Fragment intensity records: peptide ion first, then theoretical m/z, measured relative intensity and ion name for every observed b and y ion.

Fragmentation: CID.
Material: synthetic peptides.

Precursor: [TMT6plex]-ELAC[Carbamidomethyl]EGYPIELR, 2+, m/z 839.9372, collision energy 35
{288.203, 3601} <y2>
{359.213, 4299} <b1>
{417.246, 400} <y3>
{472.297, 3701} <b2>
{530.330, 200} <y4>
{543.334, 3799} <b3>
{627.382, 4900} <y5>
{703.365, 2800} <b4>
{790.446, 1300} <y6>
{832.407, 2500} <b5>
{847.467, 6401} <y7>
{889.429, 3999} <b6>
{976.510, 1801} <y8>
{1052.492, 10000} <b7>
{1136.541, 3999} <y9>
{1149.545, 400} <b8>
{1207.578, 4399} <y10>
{1262.629, 1500} <b9>
{1320.662, 4199} <y11>
{1391.671, 5200} <b10>
{1504.755, 1500} <b11>

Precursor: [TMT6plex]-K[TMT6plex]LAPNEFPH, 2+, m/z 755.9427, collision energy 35
{253.130, 1600} <y2>
{400.198, 500} <y3>
{491.826, 200} <b5(2+)>
{529.241, 400} <y4>
{556.347, 2600} <b6(2+)>
{587.428, 1300} <b1>
{629.882, 10000} <b7(2+)>
{643.283, 200} <y5>
{678.408, 3101} <b8(2+)>
{700.512, 1100} <b2>
{740.336, 1700} <y6>
{771.549, 2700} <b3>
{811.373, 300} <y7>
{868.602, 100} <b4>
{924.457, 400} <y8>
{982.645, 500} <b5>
{1111.688, 2200} <b6>
{1258.756, 8301} <b7>
{1355.809, 500} <b8>

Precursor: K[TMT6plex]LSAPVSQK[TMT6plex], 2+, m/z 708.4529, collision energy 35
{345.721, 300} <y4(2+)>
{363.739, 600} <b5(2+)>
{376.276, 2400} <y1>
{394.247, 100} <y5(2+)>
{456.789, 100} <b7(2+)>
{471.349, 1500} <b2>
{473.282, 300} <y7(2+)>
{504.334, 1100} <y2>
{520.819, 300} <b8(2+)>
{558.381, 1600} <b3>
{591.366, 3000} <y3>
{629.418, 5801} <b4>
{690.435, 10000} <y4>
{726.471, 1500} <b5>
{787.488, 5498} <y5>
{825.540, 1300} <b6>
{858.525, 1600} <y6>
{912.572, 400} <b7>
{945.557, 3201} <y7>
{1040.630, 1500} <b8>
{1058.641, 1100} <y8>

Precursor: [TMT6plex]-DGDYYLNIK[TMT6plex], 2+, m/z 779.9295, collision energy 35
{345.197, 1400} <b1>
{358.747, 200} <y4(2+)>
{376.276, 3201} <y1>
{402.219, 300} <b2>
{489.360, 1400} <y2>
{517.246, 10000} <b3>
{603.403, 3201} <y3>
{680.309, 2100} <b4>
{716.487, 2400} <y4>
{843.372, 2000} <b5>
{879.550, 1700} <y5>
{956.456, 1500} <b6>
{1042.613, 7900} <y6>
{1070.499, 2500} <b7>
{1157.640, 300} <y7>
{1183.583, 2100} <b8>
{1214.662, 1700} <y8>

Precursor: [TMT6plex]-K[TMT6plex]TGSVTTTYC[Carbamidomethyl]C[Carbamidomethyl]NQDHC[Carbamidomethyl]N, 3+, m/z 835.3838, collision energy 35
{293.091, 400} <y2>
{294.218, 200} <b1(2+)>
{344.742, 200} <b2(2+)>
{373.252, 300} <b3(2+)>
{394.143, 100} <y6(2+)>
{416.768, 1000} <b4(2+)>
{430.150, 1100} <y3>
{466.302, 1801} <b5(2+)>
{516.826, 2500} <b6(2+)>
{545.177, 1300} <y4>
{554.174, 300} <y8(2+)>
{567.350, 2200} <b7(2+)>
{587.428, 700} <b1>
{617.874, 2500} <b8(2+)>
{635.705, 200} <y9(2+)>
{673.236, 300} <y5>
{686.229, 300} <y10(2+)>
{688.476, 200} <b2>
{699.406, 2500} <b9(2+)>
{745.497, 300} <b3>
{779.421, 2700} <b10(2+)>
{787.279, 1000} <y6>
{859.436, 900} <b11(2+)>
{916.458, 2500} <b12(2+)>
{931.598, 1200} <b5>
{947.309, 1000} <y7>
{980.487, 2700} <b13(2+)>
{1032.645, 700} <b6>
{1038.000, 10000} <b14(2+)>
{1106.530, 800} <b15(2+)>
{1107.340, 2600} <y8>
{1133.693, 500} <b7>
{1234.741, 500} <b8>
{1270.403, 1000} <y9>
{1371.451, 600} <y10>
{1397.804, 500} <b9>
{1472.499, 400} <y11>
{1557.835, 200} <b10>
{1573.546, 300} <y12>

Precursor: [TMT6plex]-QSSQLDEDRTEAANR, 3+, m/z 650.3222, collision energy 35
{289.162, 100} <y2>
{358.229, 800} <b1>
{360.199, 400} <y3>
{409.217, 5898} <y7(2+)>
{431.236, 2400} <y4>
{445.261, 500} <b2>
{466.731, 5000} <y8(2+)>
{531.252, 10000} <y9(2+)>
{560.279, 800} <y5>
{588.766, 300} <y10(2+)>
{660.351, 1500} <b4>
{661.326, 1801} <y6>
{695.344, 300} <b10(2+)>
{752.853, 500} <y13(2+)>
{759.865, 2900} <b11(2+)>
{773.435, 1100} <b5>
{795.384, 1300} <b12(2+)>
{796.369, 1300} <y14(2+)>
{817.427, 300} <y7>
{830.902, 1899} <b13(2+)>
{887.924, 4099} <b14(2+)>
{888.462, 9702} <b6>
{1017.505, 2200} <b7>
{1061.497, 100} <y9>
{1132.532, 2400} <b8>

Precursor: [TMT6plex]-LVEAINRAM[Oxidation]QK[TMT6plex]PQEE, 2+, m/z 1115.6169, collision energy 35
{343.254, 597} <b1>
{442.323, 746} <b2>
{502.214, 1791} <y4>
{571.365, 2090} <b3>
{642.402, 1493} <b4>
{686.384, 448} <b10(2+)>
{738.377, 298} <y10(2+)>
{755.486, 1493} <b5>
{794.919, 298} <y11(2+)>
{830.438, 2537} <y12(2+)>
{859.472, 2986} <y5>
{865.013, 8208} <b11(2+)>
{869.529, 2388} <b6>
{894.959, 448} <y13(2+)>
{913.540, 597} <b12(2+)>
{944.493, 1045} <y14(2+)>
{977.569, 1642} <b13(2+)>
{987.531, 1045} <y6>
{1025.630, 1642} <b7>
{1042.090, 10000} <b14(2+)>
{1096.668, 746} <b8>
{1134.566, 448} <y7>
{1205.603, 597} <y8>
{1243.703, 895} <b9>
{1361.704, 448} <y9>
{1371.762, 746} <b10>
{1475.747, 448} <y10>
{1659.869, 597} <y12>
{1729.020, 1791} <b11>
{1788.911, 149} <y13>
{1887.980, 298} <y14>

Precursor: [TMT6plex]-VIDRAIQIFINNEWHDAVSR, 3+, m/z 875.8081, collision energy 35
{329.239, 968} <b1>
{357.229, 323} <b4(2+)>
{432.257, 6128} <y4>
{435.714, 645} <y7(2+)>
{442.323, 968} <b2>
{513.319, 2258} <b7(2+)>
{547.283, 1936} <y5>
{557.350, 3872} <b3>
{569.861, 2581} <b8(2+)>
{614.279, 968} <y10(2+)>
{643.395, 6772} <b9(2+)>
{670.821, 968} <y11(2+)>
{684.342, 2581} <y6>
{699.937, 2903} <b10(2+)>
{713.451, 1290} <b4>
{744.355, 2903} <y12(2+)>
{756.959, 2258} <b11(2+)>
{784.488, 968} <b5>
{800.897, 1613} <y13(2+)>
{813.980, 2581} <b12(2+)>
{864.926, 4839} <y14(2+)>
{878.501, 1613} <b13(2+)>
{897.572, 968} <b6>
{921.468, 645} <y15(2+)>
{956.987, 645} <y16(2+)>
{971.541, 2581} <b14(2+)>
{999.464, 1613} <y8>
{1025.630, 1936} <b7>
{1035.037, 2903} <y17(2+)>
{1040.070, 1290} <b15(2+)>
{1092.551, 968} <y18(2+)>
{1097.584, 10000} <b16(2+)>
{1113.507, 1613} <y9>
{1133.103, 645} <b17(2+)>
{1138.715, 1936} <b8>
{1149.093, 1936} <y19(2+)>
{1182.637, 1613} <b18(2+)>
{1226.153, 1936} <b19(2+)>
{1227.550, 4194} <y10>
{1285.783, 1290} <b9>
{1340.634, 1290} <y11>
{1398.867, 968} <b10>
{1487.703, 645} <y12>
{1512.910, 323} <b11>
{1600.787, 323} <y13>
{1755.995, 323} <b13>

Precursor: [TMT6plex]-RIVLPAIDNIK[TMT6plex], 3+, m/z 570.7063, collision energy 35
{193.639, 100} <b1(2+)>
{250.181, 100} <b2(2+)>
{299.716, 400} <b3(2+)>
{356.258, 1100} <b4(2+)>
{359.718, 200} <y4(2+)>
{376.276, 7500} <y1>
{386.271, 300} <b1>
{404.784, 1400} <b5(2+)>
{440.303, 5098} <b6(2+)>
{489.360, 2900} <y2>
{496.845, 5898} <b7(2+)>
{499.355, 300} <b2>
{500.305, 700} <y7(2+)>
{554.358, 10000} <b8(2+)>
{598.424, 400} <b3>
{603.403, 7002} <y3>
{611.379, 5098} <b9(2+)>
{667.922, 4800} <b10(2+)>
{711.508, 1500} <b4>
{718.430, 4099} <y4>
{831.514, 700} <y5>
{879.598, 2100} <b6>
{902.551, 300} <y6>
{992.682, 600} <b7>
{999.604, 400} <y7>
{1107.709, 400} <b8>
{1221.752, 300} <b9>

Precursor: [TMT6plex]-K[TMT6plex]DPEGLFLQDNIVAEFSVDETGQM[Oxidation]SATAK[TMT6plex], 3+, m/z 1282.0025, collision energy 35
{376.276, 700} <y1>
{447.313, 1300} <y2>
{464.779, 200} <b4(2+)>
{493.290, 200} <b5(2+)>
{548.361, 2200} <y3>
{549.832, 900} <b6(2+)>
{570.300, 500} <y9(2+)>
{587.428, 1200} <b1>
{619.398, 700} <y4>
{623.366, 700} <b7(2+)>
{679.908, 500} <b8(2+)>
{692.335, 300} <y11(2+)>
{702.455, 10000} <b2>
{706.430, 2100} <y5>
{743.937, 1400} <b9(2+)>
{785.385, 400} <y13(2+)>
{801.451, 6899} <b10(2+)>
{853.465, 1700} <y6>
{858.472, 4600} <b11(2+)>
{915.014, 7500} <b12(2+)>
{923.441, 300} <y15(2+)>
{928.550, 1100} <b4>
{958.959, 300} <y16(2+)>
{964.548, 7202} <b13(2+)>
{981.524, 800} <y7>
{985.572, 500} <b5>
{1000.067, 6099} <b14(2+)>
{1008.493, 700} <y17(2+)>
{1038.545, 5200} <y8>
{1064.588, 9600} <b15(2+)>
{1098.656, 1000} <b6>
{1122.057, 500} <y19(2+)>
{1138.122, 7100} <b16(2+)>
{1139.593, 6299} <y9>
{1179.570, 400} <y20(2+)>
{1181.638, 3701} <b17(2+)>
{1231.173, 700} <b18(2+)>
{1243.599, 200} <y21(2+)>
{1245.724, 1000} <b7>
{1268.635, 3000} <y10>
{1288.686, 1500} <b19(2+)>
{1300.142, 300} <y22(2+)>
{1353.207, 1700} <b20(2+)>
{1358.808, 1300} <b8>
{1373.676, 200} <y23(2+)>
{1383.662, 5698} <y11>
{1403.731, 4700} <b21(2+)>
{1430.218, 300} <y24(2+)>
{1432.242, 800} <b22(2+)>
{1458.729, 600} <y25(2+)>
{1482.731, 1600} <y12>
{1486.867, 1200} <b9>
{1496.271, 3899} <b23(2+)>
{1523.250, 200} <y26(2+)>
{1569.763, 4199} <y13>
{1571.776, 4199} <y27(2+)>
{1601.894, 900} <b10>
{1613.305, 900} <b25(2+)>
{1629.290, 200} <y28(2+)>
{1648.823, 1899} <b26(2+)>
{1715.937, 900} <b11>
{1716.831, 2100} <y14>
{1829.021, 900} <b12>
{1845.874, 1801} <y15>
{1916.911, 1600} <y16>
{1928.089, 1100} <b13>
{1999.126, 700} <b14>